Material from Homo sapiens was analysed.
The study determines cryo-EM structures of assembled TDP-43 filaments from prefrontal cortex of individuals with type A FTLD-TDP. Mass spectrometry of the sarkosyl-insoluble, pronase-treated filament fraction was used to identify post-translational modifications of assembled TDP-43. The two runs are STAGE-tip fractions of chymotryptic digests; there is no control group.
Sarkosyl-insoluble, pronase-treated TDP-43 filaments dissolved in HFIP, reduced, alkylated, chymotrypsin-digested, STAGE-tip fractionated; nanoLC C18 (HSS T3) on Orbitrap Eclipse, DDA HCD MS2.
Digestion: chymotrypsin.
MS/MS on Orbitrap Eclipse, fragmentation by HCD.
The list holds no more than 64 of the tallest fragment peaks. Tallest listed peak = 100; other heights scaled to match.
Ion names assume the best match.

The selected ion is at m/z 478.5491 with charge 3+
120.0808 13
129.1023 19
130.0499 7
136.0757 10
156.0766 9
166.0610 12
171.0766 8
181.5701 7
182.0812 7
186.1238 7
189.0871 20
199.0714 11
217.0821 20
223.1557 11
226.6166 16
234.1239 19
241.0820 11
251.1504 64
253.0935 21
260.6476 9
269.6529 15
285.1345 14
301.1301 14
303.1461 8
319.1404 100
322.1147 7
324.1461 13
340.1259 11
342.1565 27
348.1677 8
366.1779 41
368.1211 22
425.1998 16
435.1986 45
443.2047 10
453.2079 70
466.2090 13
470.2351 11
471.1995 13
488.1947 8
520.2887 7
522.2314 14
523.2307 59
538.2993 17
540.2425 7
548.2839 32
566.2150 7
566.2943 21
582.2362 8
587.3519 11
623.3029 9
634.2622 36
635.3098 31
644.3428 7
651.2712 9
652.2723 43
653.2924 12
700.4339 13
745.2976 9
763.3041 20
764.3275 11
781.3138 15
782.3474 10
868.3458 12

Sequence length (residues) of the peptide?
It contains 12 residues.

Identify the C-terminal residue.
Tyrosine [Y].

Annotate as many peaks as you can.
182.0812 y1 | 319.1404 y2 | 466.2090 y3 | 523.2307 y4 | 652.2723 y5 | 781.3138 y6 | 868.3458 y7 | 251.1504 b2 | 366.1779 b3 | 453.2079 b4 | 566.2943 b5 | 301.1301 y2-H2O | 634.2622 y5-H2O | 763.3041 y6-H2O | 348.1677 b3-H2O | 435.1986 b4-H2O | 548.2839 b5-H2O | 635.3098 b6-H2O | 223.1557 a2 | 538.2993 a5 | 189.0871 internal-SE-CO | 199.0714 internal-SE-H2O | 217.0821 internal-SE | 253.0935 internal-HD | 285.1345 internal-FH | 322.1147 internal-HDS-H2O | 340.1259 internal-HDS | 342.1565 internal-GFH | 471.1995 internal-EGFH | 120.0808 imm F | 136.0757 imm Y

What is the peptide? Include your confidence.
LHDSISEEGFHY
Estimated probability: 0.99
Also possible: none found

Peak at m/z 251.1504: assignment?
m/z 251.1504 = b2; the first 2 residues (LH), charge 1+.

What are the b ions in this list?
b2, b3, b4 and b5.

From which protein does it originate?
Calcium/calmodulin-dependent protein kinase type II subunit beta (CAMK2B, Q13554), residues 76 to 87 (not unique: other genes encoding it, 2).